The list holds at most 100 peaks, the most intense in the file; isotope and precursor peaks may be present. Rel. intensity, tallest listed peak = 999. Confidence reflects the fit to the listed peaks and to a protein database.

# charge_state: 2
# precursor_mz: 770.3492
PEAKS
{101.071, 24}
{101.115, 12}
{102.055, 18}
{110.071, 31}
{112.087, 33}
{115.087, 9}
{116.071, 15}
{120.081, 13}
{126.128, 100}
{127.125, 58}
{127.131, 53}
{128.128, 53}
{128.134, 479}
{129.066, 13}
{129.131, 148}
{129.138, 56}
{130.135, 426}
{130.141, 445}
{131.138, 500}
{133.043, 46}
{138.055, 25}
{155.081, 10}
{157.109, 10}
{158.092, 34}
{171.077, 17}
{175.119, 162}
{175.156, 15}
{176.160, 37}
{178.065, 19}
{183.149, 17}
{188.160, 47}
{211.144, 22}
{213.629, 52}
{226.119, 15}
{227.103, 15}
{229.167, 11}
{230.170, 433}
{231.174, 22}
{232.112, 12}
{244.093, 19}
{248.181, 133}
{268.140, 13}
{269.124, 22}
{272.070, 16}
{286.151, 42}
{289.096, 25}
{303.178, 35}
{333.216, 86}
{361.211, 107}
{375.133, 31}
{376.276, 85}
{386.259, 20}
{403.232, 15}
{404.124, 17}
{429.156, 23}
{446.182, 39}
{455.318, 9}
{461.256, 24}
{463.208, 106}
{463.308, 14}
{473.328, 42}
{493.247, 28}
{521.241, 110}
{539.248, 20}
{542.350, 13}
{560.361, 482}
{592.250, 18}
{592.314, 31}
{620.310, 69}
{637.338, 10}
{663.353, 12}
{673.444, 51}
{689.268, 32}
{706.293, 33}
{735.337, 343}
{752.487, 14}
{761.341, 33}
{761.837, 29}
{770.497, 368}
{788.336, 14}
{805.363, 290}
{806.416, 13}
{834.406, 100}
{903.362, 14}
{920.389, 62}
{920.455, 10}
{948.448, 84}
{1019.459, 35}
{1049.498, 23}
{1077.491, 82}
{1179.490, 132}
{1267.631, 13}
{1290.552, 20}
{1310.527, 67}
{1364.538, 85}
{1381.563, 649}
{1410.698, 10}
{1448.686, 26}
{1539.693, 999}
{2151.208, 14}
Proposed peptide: (tmt)-MC(cam)VDVNEC(cam)QR 99%
PTMs: a TMT 6/10/11-plex tag on the N-terminus, carbamidomethylation on C2 and carbamidomethylation on C8; Elemental formula: C57[13C]4H103N18[15N]O21S3; Monoisotopic mass: 1538.6843 Da; Precursor mass error: -0.3 ppm; Intensity explained: 69%; Protein match: Fibulin-1 (FBLN1, P23142); Location: 396-405; Protein's organism: Homo sapiens; Observed mass: 1538.684 Da; Order not fixed by the main ion series: none
Identified fragments: 175.12 y1 | 303.18 y2 | 463.21 y3 | 592.25 y4 | 706.29 y5 | 805.36 y6 | 920.39 y7 | 1019.46 y8 | 1179.49 y9 | 361.21 b1 | 521.24 b2 | 620.31 b3 | 735.34 b4 | 834.41 b5 | 948.45 b6 | 1077.49 b7 | 157.11 y1-H2O | 158.09 y1-NH3 | 286.15 y2-NH3 | 446.18 y3-NH3 | 689.27 y5-NH3 | 788.34 y6-NH3 | 903.36 y7-NH3 | 333.22 a1 | 493.25 a2 | 592.31 a3 | 806.42 a5 | 920.46 a6 | 1049.50 a7 | 761.34 p-H2O(2+) | 1539.69 p | 375.13 C(cam)VD internal | 404.12 NEC(cam) internal | 101.07 Q immonium | 102.06 E immonium | 112.09 R-NH3 immonium | 133.04 C(cam) immonium | 230.17 intact tag | 126.13 reporter ion | 127.13 reporter ion | 127.13 reporter ion | 128.13 reporter ion | 128.13 reporter ion | 129.13 reporter ion | 129.14 reporter ion | 130.14 reporter ion | 130.14 reporter ion | 131.14 reporter ion | 231.17 intact tag iso1 | 761.84 p-H2O(2+) iso1

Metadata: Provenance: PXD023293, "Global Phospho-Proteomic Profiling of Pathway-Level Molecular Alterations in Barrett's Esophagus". Origin (species): Homo sapiens. The sample: material: esophageal biopsy; multiplexed: Barrett's esophagus, paired adjacent normal and non-Barrett's control biopsies. The enzyme used for digestion was trypsin. Measurements were performed with Q Exactive HF-X as the instrument. Fragments with a clear isotope pattern were recalculated as singly charged ions.